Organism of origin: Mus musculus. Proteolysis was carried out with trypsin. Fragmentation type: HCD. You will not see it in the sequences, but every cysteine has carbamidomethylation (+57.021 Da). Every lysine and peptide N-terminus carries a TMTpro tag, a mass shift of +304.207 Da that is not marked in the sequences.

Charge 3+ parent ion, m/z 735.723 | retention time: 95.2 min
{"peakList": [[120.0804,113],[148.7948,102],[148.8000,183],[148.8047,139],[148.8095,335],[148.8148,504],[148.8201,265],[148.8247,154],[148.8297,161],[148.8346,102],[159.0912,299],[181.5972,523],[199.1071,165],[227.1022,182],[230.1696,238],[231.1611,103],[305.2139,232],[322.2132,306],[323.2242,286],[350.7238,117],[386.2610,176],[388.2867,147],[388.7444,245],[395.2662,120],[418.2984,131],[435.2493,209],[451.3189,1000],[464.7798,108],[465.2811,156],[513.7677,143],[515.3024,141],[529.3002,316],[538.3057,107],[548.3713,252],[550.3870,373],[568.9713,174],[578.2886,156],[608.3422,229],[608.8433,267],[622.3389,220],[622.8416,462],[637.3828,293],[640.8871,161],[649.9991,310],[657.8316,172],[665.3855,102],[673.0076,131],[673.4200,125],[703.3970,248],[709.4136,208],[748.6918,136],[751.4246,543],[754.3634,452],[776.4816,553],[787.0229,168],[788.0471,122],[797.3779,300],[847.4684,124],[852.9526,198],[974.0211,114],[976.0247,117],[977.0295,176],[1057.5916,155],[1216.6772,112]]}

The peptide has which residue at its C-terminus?
Lysine [K].

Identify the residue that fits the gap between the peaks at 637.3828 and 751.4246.
The gap is 114.0418, which matches asparagine (N), residue mass 114.0429.

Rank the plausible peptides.
RLS[Phospho]GVEEWINGEK
Match probability: 99%

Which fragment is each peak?
451.3189	y_1
751.4246	y_4
529.3002	b_7-H3PO4²⁺
322.2132	b_3-H3PO4²⁺
159.0912	immonium W
637.3828	y_3
305.2139	whole tag
622.3389	b_8-H3PO4²⁺
578.2886	b_7²⁺
1057.5916	b_7-H3PO4
513.7677	b_6²⁺
350.7238	b_4-H3PO4²⁺
464.7798	b_6-H3PO4²⁺
231.1611	b_1²⁺

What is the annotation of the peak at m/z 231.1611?
That's b_1²⁺ at m/z 231.1611, in other words the first residue (R), charge 2+.

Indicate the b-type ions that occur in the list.
b1, b6 and b7.

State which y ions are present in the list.
y1, y3 and y4.